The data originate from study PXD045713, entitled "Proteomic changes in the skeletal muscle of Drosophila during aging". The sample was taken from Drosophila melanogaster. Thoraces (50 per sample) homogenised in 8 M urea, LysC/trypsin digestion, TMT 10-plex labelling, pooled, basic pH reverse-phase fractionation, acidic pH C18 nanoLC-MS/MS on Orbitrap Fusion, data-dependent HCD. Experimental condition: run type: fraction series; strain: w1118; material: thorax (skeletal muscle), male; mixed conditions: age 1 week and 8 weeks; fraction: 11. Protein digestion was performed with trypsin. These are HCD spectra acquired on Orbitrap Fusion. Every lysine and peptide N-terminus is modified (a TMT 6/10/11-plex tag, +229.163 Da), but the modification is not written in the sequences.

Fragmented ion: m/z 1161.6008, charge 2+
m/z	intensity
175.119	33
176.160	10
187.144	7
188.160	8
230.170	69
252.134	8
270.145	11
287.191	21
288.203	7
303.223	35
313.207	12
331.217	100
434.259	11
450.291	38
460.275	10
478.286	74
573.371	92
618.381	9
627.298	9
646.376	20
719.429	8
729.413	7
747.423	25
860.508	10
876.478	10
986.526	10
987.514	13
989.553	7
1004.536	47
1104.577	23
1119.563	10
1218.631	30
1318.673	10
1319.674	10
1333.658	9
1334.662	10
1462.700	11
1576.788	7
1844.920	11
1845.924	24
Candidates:
1) TFPATIEDVDQTSDLATLR: 99%
Mods: only the fixed ones; Calculated monoisotopic mass: 2321.1954 Da; Explained intensity: 91%; Bonds covered: 13 of 18; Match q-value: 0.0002; Source protein: Serine protease HTRA2, mitochondrial (HtrA2, Q9VFJ3); Protein positions: 176-194; Taxon: Drosophila melanogaster; Neutral mass: 2321.187 Da; Residues whose order the peaks leave open: P3-A4, T12-D14, L15-T17
Ion assignments: y1 (175.119), intact tag (230.170), internal PAT-H2O (252.134), internal PAT (270.145), y2 (288.203), a1 (303.223), b1 (331.217), a2 (450.291), b2-H2O (460.275), b2 (478.286), y5 (573.371), a4 (618.381), internal PATIED (627.298), b4 (646.376), a5 (719.429), b5-H2O (729.413), b5 (747.423), b6 (860.508), y8 (876.478), y9-H2O (986.526), y9-NH3 (987.514), b7 (989.553), y9 (1004.536), b8 (1104.577), y10 (1119.563), y11 (1218.631), b10 (1318.673), b10 iso1 (1319.674), y12 (1333.658), y12 iso1 (1334.662), y13 (1462.700), y17 (1844.920), y17 iso1 (1845.924)